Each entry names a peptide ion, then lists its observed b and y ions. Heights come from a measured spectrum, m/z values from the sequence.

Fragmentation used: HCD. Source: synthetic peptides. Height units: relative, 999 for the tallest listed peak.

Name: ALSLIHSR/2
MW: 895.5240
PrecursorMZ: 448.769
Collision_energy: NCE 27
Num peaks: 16
175.119 30 y1+
185.128 310 b2+
256.651 60 y4++
262.151 90 y2+
272.160 160 b3+
313.193 80 y5++
356.709 549 y6++
385.245 70 b4+
399.210 380 y3+
413.251 180 y7++
498.329 10 b5+
512.294 430 y4+
625.378 200 y5+
635.388 20 b6+
712.410 999 y6+
825.494 20 y7+

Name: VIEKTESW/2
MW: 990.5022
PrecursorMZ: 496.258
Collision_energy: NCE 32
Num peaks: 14
205.097 380 y1+
213.160 270 b2+
292.129 300 y2+
342.202 20 b3+
421.172 30 y3+
446.724 40 y7++
470.297 20 b4+
522.219 80 y4+
571.345 40 b5+
650.314 270 y5+
700.388 30 b6+
779.357 999 y6+
787.420 100 b7+
892.441 270 y7+

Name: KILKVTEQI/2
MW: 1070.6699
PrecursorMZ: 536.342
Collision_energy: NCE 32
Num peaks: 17
132.102 418 y1+
242.186 441 b2+
260.160 325 y2+
355.270 395 b3+
389.203 46 y3+
406.766 232 b7++
470.795 232 b8++
483.365 163 b4+
490.251 93 y4+
582.434 232 b5+
589.319 70 y5+
683.481 139 b6+
717.414 395 y6+
812.524 651 b7+
830.498 999 y7+
940.583 441 b8+
943.582 395 y8+

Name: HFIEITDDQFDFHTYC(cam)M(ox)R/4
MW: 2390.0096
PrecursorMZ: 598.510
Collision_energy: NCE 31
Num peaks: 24
175.119 130 y1+
264.134 20 b4++
285.135 490 b2+
371.200 90 b6++
398.219 210 b3+
442.181 120 y6++
482.185 80 y3+
515.715 130 y7++
527.261 999 b4+
573.229 170 y8++
640.345 480 b5+
645.248 120 y4+
646.763 320 y9++
710.792 80 y10++
741.393 70 b6+
746.296 200 y5+
768.306 170 y11++
825.819 200 y12++
856.420 90 b7+
876.343 110 y13++
883.355 110 y6+
971.447 70 b8+
1030.423 50 y7+
1145.450 30 y8+

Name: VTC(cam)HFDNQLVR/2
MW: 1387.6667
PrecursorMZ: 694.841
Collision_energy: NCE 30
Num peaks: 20
175.119 210 y1+
201.123 60 b2+
274.187 70 y2+
361.154 20 b3+
387.271 50 y3+
498.213 130 b4+
514.767 759 y8++
515.330 30 y4+
594.783 729 y9++
629.373 330 y5+
645.306 619 y10++
744.400 509 y6+
760.308 70 b6+
891.468 999 y7+
1002.410 50 b8+
1028.527 509 y8+
1115.494 40 b9+
1188.558 190 y9+
1214.562 30 b10+
1289.606 20 y10+

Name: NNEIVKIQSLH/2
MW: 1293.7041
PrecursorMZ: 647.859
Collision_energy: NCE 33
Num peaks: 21
156.077 999 y1+
229.093 519 b2+
269.161 90 y2+
356.193 160 y3+
358.136 669 b3+
412.753 30 y7++
469.295 30 y8++
471.220 220 b4+
484.251 150 y4+
533.816 60 y9++
570.288 60 b5+
590.838 70 y10++
597.336 240 y5+
725.430 340 y6+
811.467 80 b7+
824.499 380 y7+
937.583 230 y8+
939.526 30 b8+
1026.558 30 b9+
1066.625 90 y9+
1139.642 20 b10+